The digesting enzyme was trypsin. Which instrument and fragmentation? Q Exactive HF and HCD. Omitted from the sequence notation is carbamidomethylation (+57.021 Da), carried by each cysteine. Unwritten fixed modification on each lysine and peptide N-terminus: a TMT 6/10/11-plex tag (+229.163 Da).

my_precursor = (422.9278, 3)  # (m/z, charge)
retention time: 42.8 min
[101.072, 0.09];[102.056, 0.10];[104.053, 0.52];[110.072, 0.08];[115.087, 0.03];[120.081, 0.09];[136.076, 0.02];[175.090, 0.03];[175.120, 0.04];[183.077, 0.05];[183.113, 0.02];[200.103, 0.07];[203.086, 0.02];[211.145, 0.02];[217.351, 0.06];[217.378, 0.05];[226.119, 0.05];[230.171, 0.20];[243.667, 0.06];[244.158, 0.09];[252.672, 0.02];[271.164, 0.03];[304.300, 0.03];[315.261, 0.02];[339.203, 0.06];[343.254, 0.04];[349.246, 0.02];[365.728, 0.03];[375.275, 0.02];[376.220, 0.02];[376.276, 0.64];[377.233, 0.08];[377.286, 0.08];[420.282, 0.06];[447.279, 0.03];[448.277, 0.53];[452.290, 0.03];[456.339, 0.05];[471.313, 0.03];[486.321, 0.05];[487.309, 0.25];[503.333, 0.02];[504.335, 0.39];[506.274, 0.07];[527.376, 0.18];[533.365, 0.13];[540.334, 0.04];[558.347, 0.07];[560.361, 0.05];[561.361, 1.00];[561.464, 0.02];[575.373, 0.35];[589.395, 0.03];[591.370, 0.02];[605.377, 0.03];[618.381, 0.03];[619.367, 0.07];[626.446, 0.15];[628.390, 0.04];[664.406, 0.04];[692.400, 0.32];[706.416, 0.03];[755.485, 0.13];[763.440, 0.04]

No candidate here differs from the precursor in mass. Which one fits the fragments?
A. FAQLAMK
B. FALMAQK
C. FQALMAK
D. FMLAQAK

It is B, FALMAQK. Matched b and y ion counts: 3 for A, 9 for B, 2 for C and 4 for D.

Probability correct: 0.99
Labelled peaks: 101.072 [imm. Q], 104.053 [imm. M], 120.081 [imm. F], 175.090 [int(MA-CO)], 200.103 [int(AQ)], 203.086 [int(MA)], 230.171 [cleaved tag], 244.158 [y2-NH3²⁺], 252.672 [y2²⁺], 349.246 [a1], 376.276 [y1], 420.282 [a2], 448.277 [b2], 486.321 [y2-H2O], 487.309 [y2-NH3], 504.335 [y2], 533.365 [a3], 558.347 [y3-NH3], 561.361 [b3], 575.373 [y3], 664.406 [a4], 692.400 [b4], 706.416 [y4], 763.440 [b5]